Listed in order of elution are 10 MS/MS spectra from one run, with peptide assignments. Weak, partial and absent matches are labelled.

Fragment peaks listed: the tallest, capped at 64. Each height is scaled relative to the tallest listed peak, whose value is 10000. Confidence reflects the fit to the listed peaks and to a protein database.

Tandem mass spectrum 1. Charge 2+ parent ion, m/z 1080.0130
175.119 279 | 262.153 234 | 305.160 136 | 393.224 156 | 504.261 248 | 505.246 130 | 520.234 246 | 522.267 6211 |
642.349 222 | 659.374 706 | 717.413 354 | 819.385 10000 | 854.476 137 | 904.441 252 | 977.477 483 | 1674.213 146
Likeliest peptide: DSLPVSHLSMRDQHYESR isolated at M+2
Match confidence: 35%
Fragment matches: 175.119 [y1]; 262.153 [y2]; 819.385 [y6]

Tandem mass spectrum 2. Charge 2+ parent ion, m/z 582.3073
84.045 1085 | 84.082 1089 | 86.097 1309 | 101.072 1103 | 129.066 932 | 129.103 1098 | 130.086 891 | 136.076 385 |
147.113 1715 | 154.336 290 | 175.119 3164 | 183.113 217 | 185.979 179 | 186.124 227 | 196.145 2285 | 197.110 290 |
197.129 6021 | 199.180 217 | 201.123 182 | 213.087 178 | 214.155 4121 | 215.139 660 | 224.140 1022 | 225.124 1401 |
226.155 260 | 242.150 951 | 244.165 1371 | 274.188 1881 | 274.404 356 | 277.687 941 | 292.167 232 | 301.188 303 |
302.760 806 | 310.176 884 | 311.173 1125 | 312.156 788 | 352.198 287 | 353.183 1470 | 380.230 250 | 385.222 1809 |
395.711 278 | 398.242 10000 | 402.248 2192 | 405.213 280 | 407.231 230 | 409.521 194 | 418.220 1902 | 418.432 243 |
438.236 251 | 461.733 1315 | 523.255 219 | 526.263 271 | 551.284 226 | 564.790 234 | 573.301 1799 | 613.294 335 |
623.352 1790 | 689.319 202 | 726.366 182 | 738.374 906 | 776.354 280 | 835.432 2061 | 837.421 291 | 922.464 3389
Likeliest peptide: QISPDK[Carbamidomethyl]QYK
Match confidence: 75%
Fragment matches: 147.113 [y1]; 310.176 [y2]; 438.236 [y3]; 623.352 [y4]; 738.374 [y5]; 835.432 [y6]; 418.220 [y6^2]; 922.464 [y7]; 461.733 [y7^2]; 242.150 [b2]; 129.103 [y1-18]; 130.086 [y1-17]; 292.167 [y2-18]; 224.140 [b2-18]; 225.124 [b2-17]; 311.173 [b3-18]; 312.156 [b3-17]; 523.255 [b5-18]; 837.421 [b7-17]; 101.072 [a1]; 214.155 [a2]; 301.188 [a3]; 573.301 [precursor-18^2]; 183.113 [internal IS-18]; 201.123 [internal IS]; 213.087 [internal PD]; 526.263 [internal PDK[Carbamidomethyl]Q]; 84.045 [immonium Q-17]; 84.082 [immonium K-17]; 86.097 [immonium L/I]; 136.076 [immonium Y]

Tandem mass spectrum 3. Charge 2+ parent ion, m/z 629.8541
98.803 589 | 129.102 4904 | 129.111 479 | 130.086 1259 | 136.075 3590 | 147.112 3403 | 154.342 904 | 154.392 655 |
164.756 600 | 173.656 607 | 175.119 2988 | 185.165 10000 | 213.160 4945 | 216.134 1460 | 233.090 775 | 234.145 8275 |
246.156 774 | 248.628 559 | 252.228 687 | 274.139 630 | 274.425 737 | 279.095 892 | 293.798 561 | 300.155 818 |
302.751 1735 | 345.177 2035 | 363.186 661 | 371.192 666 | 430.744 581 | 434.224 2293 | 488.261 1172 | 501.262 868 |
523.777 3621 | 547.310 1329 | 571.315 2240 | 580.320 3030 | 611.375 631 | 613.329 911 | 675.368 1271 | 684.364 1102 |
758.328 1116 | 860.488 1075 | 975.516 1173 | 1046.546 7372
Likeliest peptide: VLADK[Carbamidomethyl]QLAESK
Match confidence: 75%
Fragment matches: 147.112 [y1]; 234.145 [y2]; 363.186 [y3]; 434.224 [y4]; 547.310 [y5]; 675.368 [y6]; 860.488 [y7]; 430.744 [y7^2]; 975.516 [y8]; 488.261 [y8^2]; 1046.546 [y9]; 523.777 [y9^2]; 580.320 [y10^2]; 213.160 [b2]; 129.102 [y1-18]; 130.086 [y1-17]; 216.134 [y2-18]; 345.177 [y3-18]; 571.315 [y10-18^2]; 185.165 [a2]; 300.155 [internal LAD]

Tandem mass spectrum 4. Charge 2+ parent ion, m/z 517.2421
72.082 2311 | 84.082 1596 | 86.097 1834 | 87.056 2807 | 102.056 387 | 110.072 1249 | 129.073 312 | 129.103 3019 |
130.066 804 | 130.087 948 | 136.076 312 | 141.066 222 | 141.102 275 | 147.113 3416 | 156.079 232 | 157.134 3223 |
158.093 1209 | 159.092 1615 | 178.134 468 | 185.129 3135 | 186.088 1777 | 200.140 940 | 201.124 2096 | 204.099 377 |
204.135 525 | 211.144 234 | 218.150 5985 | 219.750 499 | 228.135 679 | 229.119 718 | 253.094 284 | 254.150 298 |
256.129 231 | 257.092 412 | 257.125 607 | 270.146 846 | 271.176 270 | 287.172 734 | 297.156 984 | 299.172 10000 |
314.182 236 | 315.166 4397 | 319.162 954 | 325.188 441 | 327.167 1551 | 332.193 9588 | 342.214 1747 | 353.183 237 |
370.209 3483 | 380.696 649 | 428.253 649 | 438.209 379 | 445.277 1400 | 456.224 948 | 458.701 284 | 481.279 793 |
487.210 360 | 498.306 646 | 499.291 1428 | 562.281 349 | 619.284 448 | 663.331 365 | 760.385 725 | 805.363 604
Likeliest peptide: VEWYHN[Deamidated]GK
Match confidence: 95%
Mods: deamidation on N6
Chemical formula: C48H64N12O14
Explained intensity: 24%
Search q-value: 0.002
Fragment matches: 147.113 [y1]; 204.135 [y2]; 319.162 [y3]; 456.224 [y4]; 619.284 [y5]; 805.363 [y6]; 229.119 [b2]; 129.103 [y1-18]; 130.087 [y1-17]; 438.209 [y4-18]; 458.701 [y7-18^2]; 201.124 [a2]; 72.082 [immonium V]; 84.082 [immonium K-17]; 102.056 [immonium E]; 110.072 [immonium H]; 136.076 [immonium Y]; 159.092 [immonium W]

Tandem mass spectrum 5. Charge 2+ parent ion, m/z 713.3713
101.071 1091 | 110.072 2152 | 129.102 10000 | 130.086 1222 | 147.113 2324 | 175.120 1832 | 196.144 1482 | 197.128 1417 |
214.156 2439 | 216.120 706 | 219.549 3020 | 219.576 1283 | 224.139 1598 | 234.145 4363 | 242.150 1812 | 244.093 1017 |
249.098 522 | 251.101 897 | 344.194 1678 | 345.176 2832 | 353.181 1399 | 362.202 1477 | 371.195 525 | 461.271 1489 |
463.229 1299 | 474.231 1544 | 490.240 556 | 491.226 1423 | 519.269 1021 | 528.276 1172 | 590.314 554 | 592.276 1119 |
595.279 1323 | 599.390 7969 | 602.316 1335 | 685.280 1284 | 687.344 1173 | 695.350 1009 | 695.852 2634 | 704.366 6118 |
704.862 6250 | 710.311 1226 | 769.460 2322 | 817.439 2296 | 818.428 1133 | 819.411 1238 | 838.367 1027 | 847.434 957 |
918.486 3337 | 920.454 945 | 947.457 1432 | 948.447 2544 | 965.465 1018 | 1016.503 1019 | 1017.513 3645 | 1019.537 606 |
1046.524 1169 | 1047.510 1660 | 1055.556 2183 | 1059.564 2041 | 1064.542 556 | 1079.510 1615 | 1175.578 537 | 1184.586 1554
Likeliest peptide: QLQ[Deamidated]HTLNEVQSK
Match confidence: 99%
Mods: deamidation on Q3
Chemical formula: C60H100N18O22
Explained intensity: 57%
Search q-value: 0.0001
Fragment matches: 147.113 [y1]; 234.145 [y2]; 362.202 [y3]; 461.271 [y4]; 590.314 [y5]; 817.439 [y7]; 918.486 [y8]; 1055.556 [y9]; 528.276 [y9^2]; 1184.586 [y10]; 242.150 [b2]; 371.195 [b3]; 965.465 [b8]; 1064.542 [b9]; 129.102 [y1-18]; 130.086 [y1-17]; 344.194 [y3-18]; 345.176 [y3-17]; 519.269 [y9-18^2]; 224.139 [b2-18]; 353.181 [b3-18]; 490.240 [b4-18]; 491.226 [b4-17]; 592.276 [b5-17]; 947.457 [b8-18]; 948.447 [b8-17]; 474.231 [b8-18^2]; 1046.524 [b9-18]; 1047.510 [b9-17]; 1175.578 [b10-17]; 101.071 [a1]; 214.156 [a2]; 704.862 [precursor-17^2]; 244.093 [internal NE]; 110.072 [immonium H]

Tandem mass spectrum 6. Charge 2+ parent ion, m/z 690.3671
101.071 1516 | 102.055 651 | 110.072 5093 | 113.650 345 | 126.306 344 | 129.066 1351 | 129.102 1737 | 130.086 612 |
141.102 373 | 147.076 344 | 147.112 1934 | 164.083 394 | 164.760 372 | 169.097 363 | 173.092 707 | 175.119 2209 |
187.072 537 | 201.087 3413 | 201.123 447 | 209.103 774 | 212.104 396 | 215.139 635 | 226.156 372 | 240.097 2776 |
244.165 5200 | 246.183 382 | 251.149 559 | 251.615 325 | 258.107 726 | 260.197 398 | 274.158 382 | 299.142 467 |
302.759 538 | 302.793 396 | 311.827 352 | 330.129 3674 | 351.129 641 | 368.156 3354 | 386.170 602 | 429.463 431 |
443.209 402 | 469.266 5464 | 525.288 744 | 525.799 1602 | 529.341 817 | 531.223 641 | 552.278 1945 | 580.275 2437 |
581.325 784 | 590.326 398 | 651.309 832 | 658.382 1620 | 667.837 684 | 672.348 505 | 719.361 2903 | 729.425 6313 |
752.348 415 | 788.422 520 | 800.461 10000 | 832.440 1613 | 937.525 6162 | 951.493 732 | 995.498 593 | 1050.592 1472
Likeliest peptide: AEELHAAEVK[Formyl]VR
Match confidence: 90%
Mods: formylation on K10
Chemical formula: C59H98N18O20
Explained intensity: 60%
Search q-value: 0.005
Fragment matches: 175.119 [y1]; 529.341 [y4]; 658.382 [y5]; 729.425 [y6]; 800.461 [y7]; 937.525 [y8]; 469.266 [y8^2]; 1050.592 [y9]; 525.799 [y9^2]; 590.326 [y10^2]; 201.087 [b2]; 330.129 [b3]; 443.209 [b4]; 580.275 [b5]; 651.309 [b6]; 581.325 [y10-18^2]; 173.092 [a2]; 552.278 [a5]; 209.103 [internal HA]; 251.149 [internal LH]; 102.055 [immonium E]; 110.072 [immonium H]

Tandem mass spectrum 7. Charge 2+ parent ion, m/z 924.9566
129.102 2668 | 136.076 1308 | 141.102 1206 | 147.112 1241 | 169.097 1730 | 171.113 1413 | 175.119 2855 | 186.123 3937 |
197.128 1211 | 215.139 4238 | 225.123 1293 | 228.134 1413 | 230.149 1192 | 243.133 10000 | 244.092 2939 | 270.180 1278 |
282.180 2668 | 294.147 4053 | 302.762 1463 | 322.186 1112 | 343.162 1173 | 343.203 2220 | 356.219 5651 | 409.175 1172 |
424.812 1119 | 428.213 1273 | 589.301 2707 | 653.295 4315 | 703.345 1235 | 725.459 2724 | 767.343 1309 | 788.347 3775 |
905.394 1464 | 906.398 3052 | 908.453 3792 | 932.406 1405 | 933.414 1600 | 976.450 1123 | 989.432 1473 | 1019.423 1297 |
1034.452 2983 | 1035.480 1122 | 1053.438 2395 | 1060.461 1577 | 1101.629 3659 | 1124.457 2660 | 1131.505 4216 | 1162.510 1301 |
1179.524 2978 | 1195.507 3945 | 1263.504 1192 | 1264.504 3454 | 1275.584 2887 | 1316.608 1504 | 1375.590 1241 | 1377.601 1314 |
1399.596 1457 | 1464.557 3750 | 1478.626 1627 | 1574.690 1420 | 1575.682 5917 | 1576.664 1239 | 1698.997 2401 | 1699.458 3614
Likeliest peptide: ELLLK[Carbamidomethyl]AAGNDNPFDM[Oxidation]K
Match confidence: 75%
Fragment matches: 147.112 [y1]; 294.147 [y2]; 409.175 [y3]; 653.295 [y5]; 767.343 [y6]; 1053.438 [y9]; 1124.457 [y10]; 1195.507 [y11]; 243.133 [b2]; 356.219 [b3]; 725.459 [b6]; 129.102 [y1-18]; 230.149 [y2-64]; 589.301 [y5-64]; 703.345 [y6-64]; 932.406 [y8-64]; 989.432 [y9-64]; 1131.505 [y11-64]; 225.123 [b2-18]; 215.139 [a2]; 933.414 [y8-64 isotope]

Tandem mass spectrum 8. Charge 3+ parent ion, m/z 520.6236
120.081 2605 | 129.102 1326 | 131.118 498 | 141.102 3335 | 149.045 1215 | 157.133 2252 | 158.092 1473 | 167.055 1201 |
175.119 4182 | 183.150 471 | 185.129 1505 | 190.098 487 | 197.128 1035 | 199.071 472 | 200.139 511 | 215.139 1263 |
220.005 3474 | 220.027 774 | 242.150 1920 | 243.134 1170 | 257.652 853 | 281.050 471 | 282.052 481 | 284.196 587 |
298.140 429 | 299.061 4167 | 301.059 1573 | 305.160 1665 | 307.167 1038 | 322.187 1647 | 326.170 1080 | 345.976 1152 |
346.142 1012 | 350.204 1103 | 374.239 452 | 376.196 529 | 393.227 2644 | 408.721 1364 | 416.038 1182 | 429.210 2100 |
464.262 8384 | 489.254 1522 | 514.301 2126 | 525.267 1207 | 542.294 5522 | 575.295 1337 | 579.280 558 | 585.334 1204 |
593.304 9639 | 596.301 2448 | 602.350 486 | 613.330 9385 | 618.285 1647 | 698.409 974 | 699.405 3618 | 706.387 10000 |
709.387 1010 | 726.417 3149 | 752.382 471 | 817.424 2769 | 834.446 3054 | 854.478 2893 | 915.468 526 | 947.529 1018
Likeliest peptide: [Carbamidomethyl]-KENIALQLEAAFR
Match confidence: 35%
Other possibilities: KE[Carbamidomethyl]NIALQLEAAFR - 25%; K[Carbamidomethyl]ENIALQLEAAFR - 10%
The fragments leave the site open.
Fragment matches for the leading candidate: 175.119 [y1]; 322.187 [y2]; 393.227 [y3]; 464.262 [y4]; 593.304 [y5]; 706.387 [y6]; 834.446 [y7]; 947.529 [y8]; 429.210 [b3]; 542.294 [b4]; 613.330 [b5]; 307.167 [b5^2]; 726.417 [b6]; 854.478 [b7]; 158.092 [y1-17]; 305.160 [y2-17]; 376.196 [y3-17]; 575.295 [y5-18]; 817.424 [y7-17]; 408.721 [y7-18^2]; 298.140 [b2-17]; 525.267 [b4-17]; 596.301 [b5-17]; 709.387 [b6-17]; 514.301 [a4]; 585.334 [a5]; 157.133 [internal IA-28]; 185.129 [internal IA]; 215.139 [internal LE-28]; 242.150 [internal LQ]; 243.134 [internal LE]; 120.081 [immonium F]

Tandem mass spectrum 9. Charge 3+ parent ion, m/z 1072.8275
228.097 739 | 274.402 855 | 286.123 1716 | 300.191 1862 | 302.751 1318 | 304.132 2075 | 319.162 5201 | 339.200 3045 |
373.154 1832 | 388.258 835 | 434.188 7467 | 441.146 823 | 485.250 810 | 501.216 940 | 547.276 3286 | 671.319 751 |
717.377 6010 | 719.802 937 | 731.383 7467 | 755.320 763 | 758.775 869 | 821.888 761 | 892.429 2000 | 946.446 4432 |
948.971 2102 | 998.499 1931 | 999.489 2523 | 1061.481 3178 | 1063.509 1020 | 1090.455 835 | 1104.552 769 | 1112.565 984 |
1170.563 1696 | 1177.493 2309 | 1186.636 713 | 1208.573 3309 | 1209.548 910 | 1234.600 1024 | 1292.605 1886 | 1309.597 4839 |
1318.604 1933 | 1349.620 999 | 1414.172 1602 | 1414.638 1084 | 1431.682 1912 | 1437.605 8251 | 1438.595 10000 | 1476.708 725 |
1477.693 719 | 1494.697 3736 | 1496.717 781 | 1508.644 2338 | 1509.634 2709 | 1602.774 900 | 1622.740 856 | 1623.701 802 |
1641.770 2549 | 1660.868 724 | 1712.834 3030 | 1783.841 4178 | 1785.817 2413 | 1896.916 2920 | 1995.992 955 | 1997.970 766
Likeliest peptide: MATSGANDEDEVVIAAFK[Carboxymethyl]TFDNDGLIDGDK
Match confidence: 40%
Fragment matches: 319.162 [y3]; 434.188 [y4]; 547.276 [y5]; 717.377 [y7]; 946.446 [y9]; 1061.481 [y10]; 1309.597 [y12]; 821.888 [y14^2]; 1170.563 [y21^2]; 1292.605 [y23^2]; 1349.620 [y24^2]; 304.132 [b3]; 1477.693 [y13-18]; 1104.552 [y20-17^2]; 286.123 [b3-18]; 373.154 [b4-18]; 501.216 [b6-18]; 1414.638 [b14-18]

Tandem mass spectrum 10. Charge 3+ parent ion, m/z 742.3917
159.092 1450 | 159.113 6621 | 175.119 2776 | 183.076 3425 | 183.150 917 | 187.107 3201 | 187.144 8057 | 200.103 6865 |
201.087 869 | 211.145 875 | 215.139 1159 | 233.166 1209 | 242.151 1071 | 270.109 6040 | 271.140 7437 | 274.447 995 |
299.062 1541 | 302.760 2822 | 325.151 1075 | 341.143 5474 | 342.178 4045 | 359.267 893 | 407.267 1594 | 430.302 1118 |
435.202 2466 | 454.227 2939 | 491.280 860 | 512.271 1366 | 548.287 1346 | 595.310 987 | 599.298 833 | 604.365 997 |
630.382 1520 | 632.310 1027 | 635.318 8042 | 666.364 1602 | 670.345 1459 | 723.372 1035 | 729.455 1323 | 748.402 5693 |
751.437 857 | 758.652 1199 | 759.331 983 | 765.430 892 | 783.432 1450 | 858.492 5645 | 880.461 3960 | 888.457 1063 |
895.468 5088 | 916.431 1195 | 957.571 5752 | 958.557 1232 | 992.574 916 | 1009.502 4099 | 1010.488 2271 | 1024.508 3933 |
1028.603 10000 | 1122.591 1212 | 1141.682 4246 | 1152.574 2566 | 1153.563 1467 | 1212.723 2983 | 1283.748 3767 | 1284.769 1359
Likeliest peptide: TIPITEATQFLEDVC[Carbamidomethyl]VFIK isolated at M+1
Match confidence: 90%
Mods: carbamidomethylation on C15
Chemical formula: C102H162N22O31S
Explained intensity: 16%
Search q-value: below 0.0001
Fragment matches: 407.267 [y3]; 666.364 [y5]; 765.430 [y6]; 880.461 [y7]; 1009.502 [y8]; 1122.591 [y9]; 215.139 [b2]; 748.402 [y6-17]; 187.144 [a2]

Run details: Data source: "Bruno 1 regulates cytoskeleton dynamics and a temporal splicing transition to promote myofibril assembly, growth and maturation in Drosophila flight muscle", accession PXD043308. Derived from Drosophila melanogaster. Conditions of this sample: material: flight muscle. Proteins were subjected to digestion with trypsin. The peptide ions were fragmented by HCD; the mass spectrometer was Q Exactive HF.